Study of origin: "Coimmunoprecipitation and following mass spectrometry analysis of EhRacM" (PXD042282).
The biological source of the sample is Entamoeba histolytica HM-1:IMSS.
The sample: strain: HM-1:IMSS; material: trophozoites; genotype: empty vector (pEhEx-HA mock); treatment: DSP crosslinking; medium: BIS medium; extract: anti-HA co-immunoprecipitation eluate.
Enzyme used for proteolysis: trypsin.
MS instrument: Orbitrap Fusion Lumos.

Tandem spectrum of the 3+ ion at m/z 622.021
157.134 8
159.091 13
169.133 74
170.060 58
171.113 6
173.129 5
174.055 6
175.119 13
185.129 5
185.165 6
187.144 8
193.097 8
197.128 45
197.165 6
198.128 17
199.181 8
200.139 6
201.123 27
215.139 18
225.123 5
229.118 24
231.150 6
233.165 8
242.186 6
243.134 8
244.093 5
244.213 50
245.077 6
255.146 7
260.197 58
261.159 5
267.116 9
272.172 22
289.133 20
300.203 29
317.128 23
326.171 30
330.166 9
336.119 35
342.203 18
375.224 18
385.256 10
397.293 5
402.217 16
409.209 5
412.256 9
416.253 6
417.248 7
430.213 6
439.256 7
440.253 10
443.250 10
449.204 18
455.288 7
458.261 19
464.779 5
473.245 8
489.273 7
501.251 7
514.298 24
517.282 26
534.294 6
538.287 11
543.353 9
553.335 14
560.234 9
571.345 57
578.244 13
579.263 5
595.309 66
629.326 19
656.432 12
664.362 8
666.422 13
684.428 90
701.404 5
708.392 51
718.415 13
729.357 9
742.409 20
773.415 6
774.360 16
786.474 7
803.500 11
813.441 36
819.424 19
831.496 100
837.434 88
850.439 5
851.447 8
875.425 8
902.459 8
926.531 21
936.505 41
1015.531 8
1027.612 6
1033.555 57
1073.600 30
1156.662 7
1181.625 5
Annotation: int PV-CO (169.13); int IG (171.11); int TI-CO (187.14); int PV (197.13); int ID-CO (201.12); int TI (215.14); int EI-H2O (225.12); int ID (229.12); int LF-CO (233.17); y2-H2O (242.19); int EI (243.13); y2 (260.20); int LF (261.16); int PVE (326.17); int TID (330.17); int GYD (336.12); int IDI (342.20); y3 (375.22); b7++ (416.25); int PVEI (439.26); b4-H2O (440.25); int TIDI (443.25); int IGYD (449.20); int IDIL (455.29); b4 (458.26); b8++ (464.78); int DILF (489.27); y9++ (517.28); y4 (538.29); a5 (543.35); b5-H2O (553.34); b5 (571.35); y5 (595.31); a6 (656.43); b6-H2O (666.42); b6 (684.43); y6 (708.39); a7 (803.50); y7-H2O (819.42); b7 (831.50); y7 (837.43); y8 (936.51); b9 (1027.61); y9 (1033.56); b10 (1156.66)
Match: KTIDILFPVEIGYDIK
Reliability: 0.99
Modified residues: none
Share of listed intensity explained: 63%
Organism: Entamoeba histolytica
Observed mass: 1863.041 Da
Residues the ladder does not order: K1-D4, I15-K16